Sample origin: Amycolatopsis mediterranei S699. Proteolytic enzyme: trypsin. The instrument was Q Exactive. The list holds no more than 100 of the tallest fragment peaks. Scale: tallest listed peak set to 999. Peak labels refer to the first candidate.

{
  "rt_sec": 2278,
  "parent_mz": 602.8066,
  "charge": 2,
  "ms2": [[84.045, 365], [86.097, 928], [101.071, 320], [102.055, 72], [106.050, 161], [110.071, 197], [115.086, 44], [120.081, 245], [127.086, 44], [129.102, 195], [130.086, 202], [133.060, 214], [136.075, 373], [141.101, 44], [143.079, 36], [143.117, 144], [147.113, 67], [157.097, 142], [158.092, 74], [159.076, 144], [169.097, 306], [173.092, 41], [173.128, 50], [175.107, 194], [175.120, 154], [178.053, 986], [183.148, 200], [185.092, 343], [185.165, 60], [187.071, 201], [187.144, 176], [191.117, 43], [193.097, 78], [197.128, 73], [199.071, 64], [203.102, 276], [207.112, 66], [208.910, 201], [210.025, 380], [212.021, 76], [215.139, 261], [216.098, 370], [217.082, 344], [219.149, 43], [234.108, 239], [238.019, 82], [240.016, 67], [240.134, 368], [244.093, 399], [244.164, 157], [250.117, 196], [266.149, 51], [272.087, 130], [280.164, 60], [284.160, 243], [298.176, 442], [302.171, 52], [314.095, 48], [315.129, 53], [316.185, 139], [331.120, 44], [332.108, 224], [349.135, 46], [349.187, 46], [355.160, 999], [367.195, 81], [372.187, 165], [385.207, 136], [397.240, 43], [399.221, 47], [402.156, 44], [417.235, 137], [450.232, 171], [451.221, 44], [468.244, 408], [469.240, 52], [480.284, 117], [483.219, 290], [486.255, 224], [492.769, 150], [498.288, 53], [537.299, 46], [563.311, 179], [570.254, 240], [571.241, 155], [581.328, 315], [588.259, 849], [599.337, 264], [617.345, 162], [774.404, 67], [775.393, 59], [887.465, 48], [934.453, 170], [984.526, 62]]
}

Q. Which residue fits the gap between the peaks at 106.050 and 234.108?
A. Measured gap 128.058 versus residue mass 128.059: a match to glutamine (Q).

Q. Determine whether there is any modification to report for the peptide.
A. No modification to report.

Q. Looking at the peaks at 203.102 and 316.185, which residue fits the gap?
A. Gap 113.083: leucine or isoleucine (L/I), residue mass 113.084.

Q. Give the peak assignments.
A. 84.045: imm. Q-NH3; 86.097: imm. L/I; 101.071: imm. Q; 106.050: y1; 175.107: a2; 185.092: b2-H2O; 203.102: b2; 216.098: y2-H2O; 217.082: y2-NH3; 234.108: y2; 240.134: internal PAA; 284.160: internal LTS-H2O; 298.176: b3-H2O; 302.171: internal LTS; 315.129: internal ADQ; 316.185: b3; 331.120: y3-H2O; 332.108: y3-NH3; 349.135: y3; 355.160: internal PAAD; 399.221: b4-H2O; 402.156: y4-H2O; 417.235: b4; 483.219: internal PAADQ; 486.255: b5-H2O; 570.254: y6-H2O; 571.241: y6-NH3; 588.259: y6; 599.337: b6-H2O; 617.345: b6

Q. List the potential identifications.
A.
1. TTLTSLPAADQS	99%

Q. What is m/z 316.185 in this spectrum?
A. Peak at m/z 316.185, assigned b3: the first 3 residues (TTL), charge 1+.